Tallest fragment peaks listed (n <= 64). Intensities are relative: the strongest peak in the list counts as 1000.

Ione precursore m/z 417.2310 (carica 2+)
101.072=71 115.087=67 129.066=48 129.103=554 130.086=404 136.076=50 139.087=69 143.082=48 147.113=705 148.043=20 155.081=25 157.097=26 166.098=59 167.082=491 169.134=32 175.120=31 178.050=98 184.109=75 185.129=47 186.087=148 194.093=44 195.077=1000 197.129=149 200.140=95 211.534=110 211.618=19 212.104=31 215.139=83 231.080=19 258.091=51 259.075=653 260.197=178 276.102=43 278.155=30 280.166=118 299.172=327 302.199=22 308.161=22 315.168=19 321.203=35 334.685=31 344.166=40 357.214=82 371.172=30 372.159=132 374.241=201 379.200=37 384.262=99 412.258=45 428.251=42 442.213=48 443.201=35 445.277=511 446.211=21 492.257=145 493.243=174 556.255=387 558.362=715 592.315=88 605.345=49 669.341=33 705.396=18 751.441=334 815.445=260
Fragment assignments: 147.113 = y1 | 260.197 = y2 | 374.241 = y3 | 445.277 = y4 | 558.362 = y5 | 705.396 = y6 | 276.102 = b2 | 129.103 = y1-H2O | 130.086 = y1-NH3 | 357.214 = y3-NH3 | 428.251 = y4-NH3 | 212.104 = b2-CH4SO | 258.091 = b2-H2O | 259.075 = b2-NH3 | 371.172 = b3-H2O | 372.159 = b3-NH3 | 442.213 = b4-H2O | 443.201 = b4-NH3 | 556.255 = b5-H2O | 669.341 = b6-H2O | 101.072 = a1 | 185.129 = internal-LA | 186.087 = internal-AN | 299.172 = internal-LAN | 412.258 = internal-LANI
Shortlist:
#1 QM(ox)LANIK (almost certain)
Modified residues: oxidation on M2; Molecular formula: C35H64N10O11S; Monoisotopic mass: 832.4477 Da; Error: -0.3 ppm; Explained intensity: 57%; Cleavages seen: 6 of 6; Precursor neutral mass: 832.447 Da

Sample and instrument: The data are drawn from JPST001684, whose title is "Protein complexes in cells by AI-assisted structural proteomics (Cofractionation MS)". Biological source: Bacillus subtilis subsp. subtilis str. 168. Experimental condition: strain: 168. Proteins were proteolysed with trypsin. Instrument = Q Exactive.